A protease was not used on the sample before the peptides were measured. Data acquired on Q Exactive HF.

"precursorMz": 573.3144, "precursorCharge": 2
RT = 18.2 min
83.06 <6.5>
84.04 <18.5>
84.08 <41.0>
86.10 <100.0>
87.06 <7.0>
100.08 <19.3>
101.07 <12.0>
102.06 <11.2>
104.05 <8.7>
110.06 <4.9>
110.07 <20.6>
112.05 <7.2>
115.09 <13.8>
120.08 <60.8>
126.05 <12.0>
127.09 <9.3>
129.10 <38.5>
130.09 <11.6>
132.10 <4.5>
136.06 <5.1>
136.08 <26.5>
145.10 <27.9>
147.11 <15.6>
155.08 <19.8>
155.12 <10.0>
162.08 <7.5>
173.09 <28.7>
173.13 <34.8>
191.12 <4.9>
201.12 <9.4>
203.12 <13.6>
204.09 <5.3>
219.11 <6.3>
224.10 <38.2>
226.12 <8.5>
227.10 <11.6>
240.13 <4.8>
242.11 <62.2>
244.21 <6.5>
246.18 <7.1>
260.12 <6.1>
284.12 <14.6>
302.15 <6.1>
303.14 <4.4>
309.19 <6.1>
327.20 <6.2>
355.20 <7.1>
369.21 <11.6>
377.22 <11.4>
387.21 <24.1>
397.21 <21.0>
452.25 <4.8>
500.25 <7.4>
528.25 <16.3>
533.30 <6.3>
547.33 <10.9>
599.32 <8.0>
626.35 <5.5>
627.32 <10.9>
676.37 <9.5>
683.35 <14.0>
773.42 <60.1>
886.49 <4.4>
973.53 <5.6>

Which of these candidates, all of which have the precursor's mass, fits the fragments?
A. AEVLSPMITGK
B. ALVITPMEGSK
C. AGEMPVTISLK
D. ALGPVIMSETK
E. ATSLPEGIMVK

ATSLPEGIMVK, labeled E. Matched b and y ions stand at 1 for A, 1 for B, 1 for C, 1 for D and 11 for E.

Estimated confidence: 99%
Peak annotations:
86.10,imm L/I
242.11,b3-H2O
773.42,y7
84.08,imm K-NH3
129.10,y1-H2O
173.13,internal SL-CO
173.09,b2
145.10,a2
387.21,y7++
397.21,internal LPEG
155.08,b2-H2O
84.04,imm E-H2O
147.11,y1
284.12,internal PEG
227.10,internal PE
130.09,y1-NH3
377.22,y3
102.06,imm E
627.32,internal PEGIMV
547.33,y5
676.37,y6
201.12,internal SL
104.05,imm M
246.18,y2
355.20,b4-H2O
260.12,b3
302.15,internal GIM
973.53,y9
452.25,b5-H2O
886.49,y8